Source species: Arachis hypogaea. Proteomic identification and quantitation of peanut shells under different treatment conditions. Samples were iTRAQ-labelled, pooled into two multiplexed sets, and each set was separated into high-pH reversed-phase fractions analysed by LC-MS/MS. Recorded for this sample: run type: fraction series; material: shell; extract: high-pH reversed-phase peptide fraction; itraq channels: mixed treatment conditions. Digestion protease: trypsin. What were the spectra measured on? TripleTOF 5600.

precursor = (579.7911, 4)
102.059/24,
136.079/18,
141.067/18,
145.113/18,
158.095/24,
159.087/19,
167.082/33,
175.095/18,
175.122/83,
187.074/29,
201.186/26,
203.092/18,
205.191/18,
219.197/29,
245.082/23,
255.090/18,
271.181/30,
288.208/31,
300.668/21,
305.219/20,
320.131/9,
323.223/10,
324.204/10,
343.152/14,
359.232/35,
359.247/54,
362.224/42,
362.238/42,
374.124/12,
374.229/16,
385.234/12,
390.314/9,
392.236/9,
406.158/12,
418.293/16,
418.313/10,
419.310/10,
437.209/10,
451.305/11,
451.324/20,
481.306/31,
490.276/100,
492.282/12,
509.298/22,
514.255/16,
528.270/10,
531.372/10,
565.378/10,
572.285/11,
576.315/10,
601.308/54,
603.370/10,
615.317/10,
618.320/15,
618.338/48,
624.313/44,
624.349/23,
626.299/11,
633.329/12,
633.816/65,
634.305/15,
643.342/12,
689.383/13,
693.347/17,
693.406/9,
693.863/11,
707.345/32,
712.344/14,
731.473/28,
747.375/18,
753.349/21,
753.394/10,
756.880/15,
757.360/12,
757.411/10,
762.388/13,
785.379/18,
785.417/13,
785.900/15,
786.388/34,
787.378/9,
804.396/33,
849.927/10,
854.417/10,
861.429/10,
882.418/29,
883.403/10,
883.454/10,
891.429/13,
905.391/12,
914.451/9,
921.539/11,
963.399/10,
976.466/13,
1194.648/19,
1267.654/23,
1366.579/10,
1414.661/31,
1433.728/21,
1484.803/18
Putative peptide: (itraq8)-GFDEEIRDFVGEQMALR, 99%
Calculated monoisotopic mass: 2315.1523 Da; Bonds covered: 13 of 16; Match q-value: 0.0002; Order not fixed by the main ion series: D3-E5, I6-R7
Fragment assignments: 158.095 -> y1-NH3+, 175.122 -> y1+, 271.181 -> y2-NH3+, 288.208 -> y2+, 359.247 -> y3+, 362.238 -> b1+, 481.306 -> a2+, 490.276 -> y4+, 509.298 -> b2+, 576.315 -> b7++, 601.308 -> y5-NH3+, 618.338 -> y5+, 633.816 -> b8++, 707.345 -> b9++, 747.375 -> y6+, 756.880 -> b10++, 786.388 -> y7-H2O+, 787.378 -> y7-NH3+, 804.396 -> y7+, 849.927 -> b12++, 854.417 -> a5+, 882.418 -> b5+